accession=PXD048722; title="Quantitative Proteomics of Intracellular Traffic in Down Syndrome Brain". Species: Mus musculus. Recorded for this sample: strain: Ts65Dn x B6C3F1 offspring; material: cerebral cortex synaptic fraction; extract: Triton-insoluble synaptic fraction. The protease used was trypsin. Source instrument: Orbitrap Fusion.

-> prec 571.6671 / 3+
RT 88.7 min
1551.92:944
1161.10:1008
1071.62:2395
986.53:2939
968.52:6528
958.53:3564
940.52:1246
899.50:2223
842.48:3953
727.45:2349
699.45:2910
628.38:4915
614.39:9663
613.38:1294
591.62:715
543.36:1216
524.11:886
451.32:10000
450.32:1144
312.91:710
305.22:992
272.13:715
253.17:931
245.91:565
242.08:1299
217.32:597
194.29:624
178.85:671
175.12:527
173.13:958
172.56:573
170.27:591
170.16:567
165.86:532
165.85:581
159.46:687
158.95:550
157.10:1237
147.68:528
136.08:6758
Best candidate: LRTTVGVDGSLYK[TMTpro]
Confidence in the match: 99%
Runners-up: none
Mods: a TMTpro tag on K13
Chemical formula: C70[13C]7H130N18[15N]2O23
Explained intensity: 74%
Organism: Mus musculus
Residues the ladder does not order: L1-G6
Marked peaks:
1551.92:944 unknown
1161.10:1008 unknown
1071.62:2395 unknown
986.53:2939 b10
968.52:6528 b10-H2O
958.53:3564 a10
940.52:1246 unknown
899.50:2223 b9
842.48:3953 b8
727.45:2349 b7
699.45:2910 a7
628.38:4915 b6
614.39:9663 y2
613.38:1294 unknown
591.62:715 unknown
543.36:1216 unknown
524.11:886 unknown
451.32:10000 y1
450.32:1144 unknown
312.91:710 unknown
305.22:992 intact tag
272.13:715 internal-GVD
253.17:931 b2-NH3
245.91:565 unknown
242.08:1299 unknown
217.32:597 unknown
194.29:624 unknown
178.85:671 unknown
175.12:527 unknown
173.13:958 unknown
172.56:573 unknown
170.27:591 unknown
170.16:567 unknown
165.86:532 unknown
165.85:581 unknown
159.46:687 unknown
158.95:550 unknown
157.10:1237 internal-VG
147.68:528 unknown
136.08:6758 immonium Y